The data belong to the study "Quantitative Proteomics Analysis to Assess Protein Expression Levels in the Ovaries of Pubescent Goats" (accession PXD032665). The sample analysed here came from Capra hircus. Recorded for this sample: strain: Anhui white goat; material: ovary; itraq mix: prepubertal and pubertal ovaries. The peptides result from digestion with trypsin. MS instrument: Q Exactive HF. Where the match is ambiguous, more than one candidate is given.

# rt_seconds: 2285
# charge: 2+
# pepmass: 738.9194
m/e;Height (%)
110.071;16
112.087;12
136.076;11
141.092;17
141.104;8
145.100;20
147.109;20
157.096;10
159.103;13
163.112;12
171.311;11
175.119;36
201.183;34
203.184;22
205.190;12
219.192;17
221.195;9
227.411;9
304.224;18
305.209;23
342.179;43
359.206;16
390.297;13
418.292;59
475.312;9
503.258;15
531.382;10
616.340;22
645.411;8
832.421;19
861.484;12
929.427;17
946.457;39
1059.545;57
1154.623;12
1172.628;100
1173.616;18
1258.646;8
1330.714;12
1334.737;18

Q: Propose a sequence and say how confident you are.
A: [+304.2054]-LINSELGSPSR
Estimated confidence: near certain

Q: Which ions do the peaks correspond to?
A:
418.292 b(1)
1059.545 y(10)
342.179 y(3)-NH3
946.457 y(9)
175.119 y(1)
616.340 y(6)
832.421 y(8)
929.427 y(9)-NH3
359.206 y(3)
503.258 y(5)
390.297 a(1)
861.484 b(5)
112.087 immonium R-NH3
531.382 b(2)
645.411 b(3)

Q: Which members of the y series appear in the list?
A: y1, y3, y5, y6, y8, y9 and y10.

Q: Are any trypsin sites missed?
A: Count: 0.

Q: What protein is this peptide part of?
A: Heparan-alpha-glucosaminide N-acetyltransferase (HGSNAT, A0A452DKA5), residues 218 to 228.

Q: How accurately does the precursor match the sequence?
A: A theoretical m/z of 738.9198 puts the error at -0.6 ppm.